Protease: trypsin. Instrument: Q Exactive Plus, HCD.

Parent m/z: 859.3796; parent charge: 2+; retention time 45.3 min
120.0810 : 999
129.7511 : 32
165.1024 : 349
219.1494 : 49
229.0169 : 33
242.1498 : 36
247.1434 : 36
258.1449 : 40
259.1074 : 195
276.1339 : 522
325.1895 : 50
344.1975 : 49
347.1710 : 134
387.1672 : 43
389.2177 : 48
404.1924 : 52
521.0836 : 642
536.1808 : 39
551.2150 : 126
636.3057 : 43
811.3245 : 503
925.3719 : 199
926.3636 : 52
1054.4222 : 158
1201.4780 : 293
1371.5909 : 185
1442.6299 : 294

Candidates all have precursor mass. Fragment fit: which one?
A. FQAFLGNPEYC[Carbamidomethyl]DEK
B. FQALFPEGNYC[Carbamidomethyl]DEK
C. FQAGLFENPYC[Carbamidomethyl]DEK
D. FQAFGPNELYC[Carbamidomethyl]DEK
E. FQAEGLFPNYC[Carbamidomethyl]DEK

Best fit: C
Matched ions (b and y): 6 for A, 5 for B, 10 for C, 5 for D and 6 for E.

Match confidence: confident, 99%
Assigned peaks: y4 = 551.2150; y6 = 811.3245; y7 = 925.3719; y8 = 1054.4222; y9 = 1201.4780; y11 = 1371.5909; b2 = 276.1339; b3 = 347.1710; b4 = 404.1924; b12 = 1442.6299; y2-H2O = 258.1449; b2-NH3 = 259.1074; b4-NH3 = 387.1672; internal AGL = 242.1498; internal AGLF = 389.2177; internal PYC[Carbamidomethyl]D = 536.1808; Imm-F = 120.0810